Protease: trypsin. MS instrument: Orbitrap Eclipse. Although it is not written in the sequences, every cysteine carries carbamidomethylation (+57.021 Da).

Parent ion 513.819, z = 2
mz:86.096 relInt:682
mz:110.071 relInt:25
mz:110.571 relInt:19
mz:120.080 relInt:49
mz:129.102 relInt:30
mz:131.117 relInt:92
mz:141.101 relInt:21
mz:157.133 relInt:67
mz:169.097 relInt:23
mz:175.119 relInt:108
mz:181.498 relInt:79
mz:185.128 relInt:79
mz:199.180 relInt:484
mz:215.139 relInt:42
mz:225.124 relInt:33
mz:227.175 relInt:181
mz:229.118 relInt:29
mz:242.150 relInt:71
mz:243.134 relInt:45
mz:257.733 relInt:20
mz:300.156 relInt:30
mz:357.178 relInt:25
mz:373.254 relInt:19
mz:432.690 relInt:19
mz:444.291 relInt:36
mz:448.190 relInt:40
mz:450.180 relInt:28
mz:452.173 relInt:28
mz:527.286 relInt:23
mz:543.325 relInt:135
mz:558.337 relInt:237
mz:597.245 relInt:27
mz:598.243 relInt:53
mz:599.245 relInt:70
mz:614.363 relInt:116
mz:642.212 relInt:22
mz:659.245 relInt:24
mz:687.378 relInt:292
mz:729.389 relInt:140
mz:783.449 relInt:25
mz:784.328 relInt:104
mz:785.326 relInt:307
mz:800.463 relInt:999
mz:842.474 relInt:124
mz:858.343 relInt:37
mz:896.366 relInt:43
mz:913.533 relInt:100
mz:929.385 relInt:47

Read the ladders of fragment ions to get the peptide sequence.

Neutral precursor mass: 1025.623 Da, from m/z 513.819 at charge 2+.

Start at 19.018 (water plus a proton) and follow the y series from the C-terminus:
y1 175.119: +156.101 = R
y3 373.254: +198.135 = possibly V + V
y4 444.291: +71.037 = A
y5 558.337: +114.046 = N
y6 687.378: +129.041 = E
y7 800.463: +113.085 = L/I
Mass difference, last y ion to MH+: 226.17 = possibly L/I + L/I

Partial sequence: [226.17 Da]LENA[198.135 Da]R. Each L may be isoleucine.

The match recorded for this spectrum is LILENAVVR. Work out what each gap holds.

LI weighs 226.168, for the gap of 226.17.
VV weighs 198.137, for the gap of 198.135.
Peptide mass: 1025.623 Da (calculated).

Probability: 99%
Explained peaks: y7 (800.463) | imm L/I (86.096) | a2 (199.180) | y6 (687.378) | y5 (558.337) | b2 (227.175) | y1 (175.119) | int LE (243.134) | int LE-CO (215.139) | y4 (444.291) | int LE-H2O (225.124) | int LEN (357.178) | y3 (373.254)